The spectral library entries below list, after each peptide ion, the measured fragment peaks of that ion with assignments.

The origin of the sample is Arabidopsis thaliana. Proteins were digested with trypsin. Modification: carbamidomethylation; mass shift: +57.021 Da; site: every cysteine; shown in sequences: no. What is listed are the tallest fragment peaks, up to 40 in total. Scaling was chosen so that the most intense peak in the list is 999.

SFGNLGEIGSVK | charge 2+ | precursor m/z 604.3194
144.081 56
144.467 26
147.113 66 y1
162.092 48
207.113 999 a2
211.588 49
212.106 28
214.452 35
228.136 45 NL internal
235.105 289 b2
246.181 42 y2
285.155 45 GNL internal
290.016 44
292.129 55 b3
303.173 44
333.214 72 y3
361.151 103
389.149 64 b4-NH3
390.234 209 y4
408.276 49
503.320 283 y5
521.271 162
632.361 90 y6
689.382 897 y7
802.466 181 y8
973.533 700 y10
ID confidence: almost certain

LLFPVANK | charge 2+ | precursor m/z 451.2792
143.118 74
147.114 53 y1
151.043 123
169.134 78 PV-CO internal
175.119 69
197.129 106 PV internal
199.180 805 a2
200.601 52
205.282 55
226.118 66
227.175 344 b2
245.128 63 FP internal
261.155 201 y2
263.288 73
264.660 207 y5^2+
268.165 134 PVA internal
300.153 76
332.192 254 y3
338.196 131 y6^2+
382.210 88 PVAN internal
400.221 82
415.229 73
431.265 90 y4
494.720 83
504.301 77
528.312 999 y5
583.311 104
645.199 109
675.381 859 y6
800.835 87
ID confidence: almost certain